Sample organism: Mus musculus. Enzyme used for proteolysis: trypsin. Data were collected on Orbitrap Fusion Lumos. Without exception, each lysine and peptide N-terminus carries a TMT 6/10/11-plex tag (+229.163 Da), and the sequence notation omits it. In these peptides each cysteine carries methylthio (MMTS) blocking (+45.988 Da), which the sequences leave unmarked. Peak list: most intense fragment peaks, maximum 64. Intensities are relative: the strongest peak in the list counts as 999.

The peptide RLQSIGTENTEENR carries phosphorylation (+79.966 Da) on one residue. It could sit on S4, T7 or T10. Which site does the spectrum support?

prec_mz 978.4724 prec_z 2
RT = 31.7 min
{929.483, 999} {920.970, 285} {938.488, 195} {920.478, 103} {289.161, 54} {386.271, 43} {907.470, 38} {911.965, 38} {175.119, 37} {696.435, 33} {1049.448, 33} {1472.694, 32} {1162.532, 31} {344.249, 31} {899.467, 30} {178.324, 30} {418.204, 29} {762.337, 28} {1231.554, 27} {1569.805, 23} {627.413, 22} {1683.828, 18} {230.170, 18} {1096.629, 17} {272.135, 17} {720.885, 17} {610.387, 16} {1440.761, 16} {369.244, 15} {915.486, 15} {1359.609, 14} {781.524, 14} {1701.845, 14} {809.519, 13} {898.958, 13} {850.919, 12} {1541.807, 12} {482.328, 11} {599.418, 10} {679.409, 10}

There is a fit between y9 at 1049.448 and y10 at 1162.532 and S4, and none between y9 at 1049.448 and y10 at 1162.532 and T7. On the basis of y6 at 762.337, y9 at 1049.448 and y10 at 1162.532, the site that fits is S4, not T10. S4 is the modified position, so the peptide reads RLQS[+79.9663]IGTENTEENR.

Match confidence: almost certain, 99%
Annotated peaks: 175.12 = y1 | 289.16 = y2 | 418.20 = y3 | 762.34 = y6 | 1049.45 = y9 | 1162.53 = y10 | 386.27 = b1 | 627.41 = b3 | 272.14 = y2-NH3 | 1231.55 = y11-H3PO4 | 1359.61 = y12-H3PO4 | 1472.69 = y13-H3PO4 | 482.33 = b2-NH3 | 610.39 = b3-NH3 | 696.44 = b4-H3PO4 | 809.52 = b5-H3PO4 | 1096.63 = b8-H3PO4 | 1440.76 = b11-H3PO4 | 720.89 = b11-H3PO4^2 | 1569.81 = b12-H3PO4 | 599.42 = a3 | 929.48 = p-H3PO4^2 | 230.17 = tag ion